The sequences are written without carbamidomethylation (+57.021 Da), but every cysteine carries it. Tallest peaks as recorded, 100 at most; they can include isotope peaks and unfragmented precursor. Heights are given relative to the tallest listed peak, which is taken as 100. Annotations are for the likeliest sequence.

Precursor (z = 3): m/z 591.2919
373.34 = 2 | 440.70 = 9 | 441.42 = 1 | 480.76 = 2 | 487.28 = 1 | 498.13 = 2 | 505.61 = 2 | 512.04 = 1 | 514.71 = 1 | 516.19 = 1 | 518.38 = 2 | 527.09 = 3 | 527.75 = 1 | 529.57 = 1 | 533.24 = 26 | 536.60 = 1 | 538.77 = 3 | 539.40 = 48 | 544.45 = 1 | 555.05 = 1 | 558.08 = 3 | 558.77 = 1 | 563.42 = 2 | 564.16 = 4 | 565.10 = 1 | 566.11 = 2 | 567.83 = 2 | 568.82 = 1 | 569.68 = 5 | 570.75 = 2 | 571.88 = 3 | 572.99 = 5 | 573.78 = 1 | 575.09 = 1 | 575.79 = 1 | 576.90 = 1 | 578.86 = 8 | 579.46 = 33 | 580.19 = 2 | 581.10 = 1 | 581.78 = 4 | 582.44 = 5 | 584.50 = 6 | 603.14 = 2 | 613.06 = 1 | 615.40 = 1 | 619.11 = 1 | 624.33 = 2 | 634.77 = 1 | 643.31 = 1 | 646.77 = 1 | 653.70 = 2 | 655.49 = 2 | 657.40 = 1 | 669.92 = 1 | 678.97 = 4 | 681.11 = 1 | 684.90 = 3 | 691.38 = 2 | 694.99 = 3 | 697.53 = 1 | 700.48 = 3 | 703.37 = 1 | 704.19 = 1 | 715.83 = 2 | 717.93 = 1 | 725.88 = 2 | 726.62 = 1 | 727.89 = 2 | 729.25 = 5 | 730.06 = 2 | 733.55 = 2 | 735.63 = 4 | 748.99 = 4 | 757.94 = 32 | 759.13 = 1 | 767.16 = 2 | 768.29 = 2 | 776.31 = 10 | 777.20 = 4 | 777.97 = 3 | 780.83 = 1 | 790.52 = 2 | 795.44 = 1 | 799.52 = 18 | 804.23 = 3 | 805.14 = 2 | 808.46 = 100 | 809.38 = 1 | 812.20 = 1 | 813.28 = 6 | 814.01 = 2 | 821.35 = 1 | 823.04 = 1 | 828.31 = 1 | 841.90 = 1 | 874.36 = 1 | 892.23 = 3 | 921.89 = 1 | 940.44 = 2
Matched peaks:
- y3, 373.34
- y5, 624.33
- y7++, 440.70
- y11++, 678.97
- y13++, 757.94
- y14++, 808.46
- y14+++, 539.40
- b6, 563.42
- b13++, 700.48
- y14-H2O++, 799.52
- y14-H2O+++, 533.24
Putative peptide: GVTGTM[+15.9949]TIDKQHNPEK
How sure: firm
Modified residues: oxidation on M6; Error: -1.8 ppm; Backbone bonds with an ion: 7 of 15; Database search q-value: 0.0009; Protein: Branched-chain amino acid ABC transporter,substrate binding protein (livA, F9USB7); Position in protein: 363-378; Species: Lactiplantibacillus plantarum

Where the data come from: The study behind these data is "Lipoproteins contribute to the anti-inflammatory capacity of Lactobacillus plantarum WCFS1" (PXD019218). The sample is from Lactiplantibacillus plantarum WCFS1. Digestion protease: trypsin. Instrument: LTQ Orbitrap, CID. Fragment m/z values are accurate only to about 0.5.